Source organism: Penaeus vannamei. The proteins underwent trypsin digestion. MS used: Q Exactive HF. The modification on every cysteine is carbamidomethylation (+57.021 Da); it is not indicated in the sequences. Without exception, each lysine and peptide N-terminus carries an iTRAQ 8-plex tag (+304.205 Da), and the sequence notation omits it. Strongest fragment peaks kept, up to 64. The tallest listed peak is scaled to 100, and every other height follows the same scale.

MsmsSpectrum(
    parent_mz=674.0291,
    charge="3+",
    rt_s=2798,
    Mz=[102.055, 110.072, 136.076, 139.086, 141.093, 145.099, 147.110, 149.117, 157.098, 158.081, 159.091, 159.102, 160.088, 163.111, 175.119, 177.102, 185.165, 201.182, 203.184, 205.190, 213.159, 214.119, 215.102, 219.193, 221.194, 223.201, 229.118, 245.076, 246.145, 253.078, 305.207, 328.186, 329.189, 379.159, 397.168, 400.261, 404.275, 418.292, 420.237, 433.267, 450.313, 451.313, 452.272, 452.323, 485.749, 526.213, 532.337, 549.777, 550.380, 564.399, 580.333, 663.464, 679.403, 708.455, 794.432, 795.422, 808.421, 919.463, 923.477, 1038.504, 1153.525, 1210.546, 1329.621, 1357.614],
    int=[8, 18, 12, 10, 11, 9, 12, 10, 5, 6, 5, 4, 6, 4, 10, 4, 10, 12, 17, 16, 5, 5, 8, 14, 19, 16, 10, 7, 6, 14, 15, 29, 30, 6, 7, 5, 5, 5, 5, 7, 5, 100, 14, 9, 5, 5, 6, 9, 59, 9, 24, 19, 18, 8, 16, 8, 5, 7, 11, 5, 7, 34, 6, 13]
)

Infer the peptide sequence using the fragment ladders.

The 3+ precursor at m/z 674.0291 corresponds to a neutral mass of 2019.065 Da.

In the y series, reading runs from the C-terminus and begins at water plus a proton (19.018):
y1 451.313: +432.295 = K(+304.21)
y2 550.380: +99.067 = V
y3 663.464: +113.084 = L/I
Delta (MH+ - last y): 1356.61 = a stretch that the mass alone does not identify

Stepping through the b ions from the N-terminus, beginning from a proton (1.007):
b1 452.272: +451.265 = F with the terminal +304.21
b2 580.333: +128.061 = Q
b3 679.403: +99.070 = V
b4 794.432: +115.029 = D
b5 923.477: +129.045 = E
b6 1038.504: +115.027 = tentatively D
b7 1153.525: +115.021 = D
b8 1210.546: +57.021 = G
b9 1357.614: +147.068 = F
Whole peptide (MH+, less water) minus the last b ion: 644.45 = a stretch that the mass alone does not identify

Combined: FQVDE{115.027}DGFLVK. These steps give only the mass of each gap. Read L as L or I.

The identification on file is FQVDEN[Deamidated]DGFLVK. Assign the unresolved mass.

115.027 = N[Deamidated] (calculated 115.027)
Total: 2019.077 Da calculated, 2019.065 Da from the precursor.

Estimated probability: 0.99
Fragment matches: imm(E) (102.055), y1 (451.313), b1 (452.272), y2 (550.380), b2 (580.333), y3 (663.464), b3 (679.403), b4 (794.432), b5 (923.477), b6 (1038.504), b7 (1153.525), b8 (1210.546), a9 (1329.621), b9 (1357.614)